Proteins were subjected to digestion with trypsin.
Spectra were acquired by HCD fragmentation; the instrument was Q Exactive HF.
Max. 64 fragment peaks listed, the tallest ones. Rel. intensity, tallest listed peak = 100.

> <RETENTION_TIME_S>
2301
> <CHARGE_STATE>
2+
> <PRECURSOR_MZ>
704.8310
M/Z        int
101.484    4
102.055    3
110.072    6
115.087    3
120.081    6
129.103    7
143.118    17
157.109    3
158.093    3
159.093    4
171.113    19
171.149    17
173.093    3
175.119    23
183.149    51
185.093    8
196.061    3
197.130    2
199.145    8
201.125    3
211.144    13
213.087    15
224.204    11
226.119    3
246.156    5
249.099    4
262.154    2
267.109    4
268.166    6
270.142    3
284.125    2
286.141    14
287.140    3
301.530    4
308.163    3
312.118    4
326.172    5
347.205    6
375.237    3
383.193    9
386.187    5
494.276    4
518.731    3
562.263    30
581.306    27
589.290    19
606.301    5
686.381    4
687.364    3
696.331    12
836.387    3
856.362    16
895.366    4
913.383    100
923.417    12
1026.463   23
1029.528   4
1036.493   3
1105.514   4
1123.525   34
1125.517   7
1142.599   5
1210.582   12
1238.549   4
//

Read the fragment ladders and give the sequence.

The precursor ion (m/z 704.8310, charge 2+) has a neutral mass of 1407.647 Da.

y series (read from the C-terminus; start 19.018, water plus a proton):
y1 175.119: +156.101 = R
y2 246.156: +71.037 = A
y3 347.205: +101.049 = T
y4 494.276: +147.071 = F
y5 581.306: +87.030 = S
y6 696.331: +115.025 = D
y7 856.362: +160.031 = C(+57.02)
y8 913.383: +57.021 = G
y9 1026.463: +113.080 = L/I
y10 1123.525: +97.062 = P
y11 1238.549: +115.024 = D
From the last y ion up to MH+: 170.11 = tentatively A + V, or G + L/I, order unknown

b series, N-terminal residue first, counted from a proton (1.007):
b2 171.113: +170.106 = tentatively A + V, or G + L/I, order unknown
b3 286.141: +115.028 = D
b4 383.193: +97.052 = P

These steps get as far as [gap 170.106]DPLGC(cam)DSFTAR, leaving the gaps open. Mass does not tell L from I, so L stands for either.

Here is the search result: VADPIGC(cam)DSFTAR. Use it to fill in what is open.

- VA: calculated 170.106, observed 170.106
Its calculated mass is 1407.645 Da, and the precursor gives 1407.647.

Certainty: 99%
Annotation: 913.383 is y8; 183.149 is int PI-CO; 1123.525 is y10; 562.263 is y10^2; 581.306 is y5; 1026.463 is y9; 175.119 is y1; 171.113 is b2; 143.118 is a2; 856.362 is y7; 213.087 is int DP; 286.141 is b3; 211.144 is int PI; 696.331 is y6; 383.193 is b4; 185.093 is int DP-CO; 268.166 is int PIG; 120.081 is imm(F); 347.205 is y3; 246.156 is y2; 326.172 is int DPI; 1105.514 is y10-H2O; 895.366 is y8-H2O; 1238.549 is y11; 494.276 is y4; 158.093 is y1-NH3; 173.093 is int TA; 157.109 is y1-H2O; 284.125 is int ADP